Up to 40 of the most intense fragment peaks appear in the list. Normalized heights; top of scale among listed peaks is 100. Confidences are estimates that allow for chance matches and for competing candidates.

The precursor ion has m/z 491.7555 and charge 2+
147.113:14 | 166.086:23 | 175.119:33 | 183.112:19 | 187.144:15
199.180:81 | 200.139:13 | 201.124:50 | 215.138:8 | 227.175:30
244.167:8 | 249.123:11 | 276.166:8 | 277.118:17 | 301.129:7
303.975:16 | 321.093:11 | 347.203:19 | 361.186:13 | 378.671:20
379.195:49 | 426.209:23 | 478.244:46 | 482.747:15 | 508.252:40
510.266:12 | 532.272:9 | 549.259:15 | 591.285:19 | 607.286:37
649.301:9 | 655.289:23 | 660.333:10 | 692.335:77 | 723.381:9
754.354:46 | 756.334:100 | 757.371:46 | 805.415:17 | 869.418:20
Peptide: ILTM(ox)FGER (99%)
Modifications: oxidation on M4; Theoretical neutral mass: 981.4954 Da; Precursor mass error: +1.1 ppm; Matched intensity: 49%; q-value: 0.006; Neutral mass: 981.496 Da; Stretches of unproven order: G6-E7
Identified fragments: 756.33: y6 | 199.18: a2 | 692.34: y6-CH4SO | 508.25: y4 | 175.12: y1 | 227.18: b2 | 655.29: y5 | 426.21: y7-H2O(2+) | 378.67: y6(2+) | 869.42: y7 | 591.29: y5-CH4SO | 805.42: y7-CH4SO | 482.75: parent-H2O(2+) | 361.19: y3
Probably mixed in: EVFEMATR [z=2] - 276.17: y2 | 347.20: y3 | 478.24: y4 | 607.29: y5 | 754.35: y6

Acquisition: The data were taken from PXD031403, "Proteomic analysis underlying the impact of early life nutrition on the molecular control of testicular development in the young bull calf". Sample source (organism): Bos taurus. Sample details: material: testes parenchyma. Proteolysis was carried out with trypsin. MS2 spectra: HCD, acquired on Q Exactive.